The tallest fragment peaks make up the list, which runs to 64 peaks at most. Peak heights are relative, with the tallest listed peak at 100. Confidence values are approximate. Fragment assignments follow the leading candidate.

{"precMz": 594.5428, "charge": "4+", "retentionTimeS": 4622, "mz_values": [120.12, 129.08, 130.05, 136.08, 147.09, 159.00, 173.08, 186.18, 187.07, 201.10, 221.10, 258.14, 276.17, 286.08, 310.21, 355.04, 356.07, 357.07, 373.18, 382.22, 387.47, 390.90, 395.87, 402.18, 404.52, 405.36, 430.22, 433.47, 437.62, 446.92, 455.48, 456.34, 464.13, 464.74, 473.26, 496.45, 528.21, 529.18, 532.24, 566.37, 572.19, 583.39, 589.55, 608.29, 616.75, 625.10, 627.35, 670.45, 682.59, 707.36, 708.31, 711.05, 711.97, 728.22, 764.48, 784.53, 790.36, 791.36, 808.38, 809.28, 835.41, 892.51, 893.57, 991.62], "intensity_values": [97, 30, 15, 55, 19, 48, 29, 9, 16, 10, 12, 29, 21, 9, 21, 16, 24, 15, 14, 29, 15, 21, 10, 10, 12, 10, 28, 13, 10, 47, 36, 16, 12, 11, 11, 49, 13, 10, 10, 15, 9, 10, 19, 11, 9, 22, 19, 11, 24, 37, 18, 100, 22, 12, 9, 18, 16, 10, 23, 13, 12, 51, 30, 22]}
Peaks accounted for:
y1: 147.09
y2: 310.21
y5: 608.29
y8: 892.51
y8++: 446.92
y9: 991.62
y9++: 496.45
y10++: 589.55
y11++: 625.10
y12++: 682.59
y12+++: 455.48
y13++: 711.05
y14++: 784.53
b3: 430.22
b6: 808.38
b6-H2O: 790.36
a3: 402.18
b5 or y6: 707.36
immonium F: 120.12
immonium Y: 136.08
immonium W: 159.00
b6 13C: 809.28
y8 13C: 893.57
Shortlist:
* YEHYNTFGDAWVGKVNALYK: 0.99
PTMs: none
Chemical formula: C112H155N27O31
Explained intensity: 57%
Bonds covered: 11 of 19
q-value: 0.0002
Observed mass: 2374.142 Da

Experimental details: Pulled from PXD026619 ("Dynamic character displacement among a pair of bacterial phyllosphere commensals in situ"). Species in the dataset: Rhizobium sp. Leaf68 and Sphingomonas sp. Leaf257. Digestion was done with trypsin. Spectra from Orbitrap Fusion, fragmentation method HCD. Fragment m/z values are accurate only to about 0.5.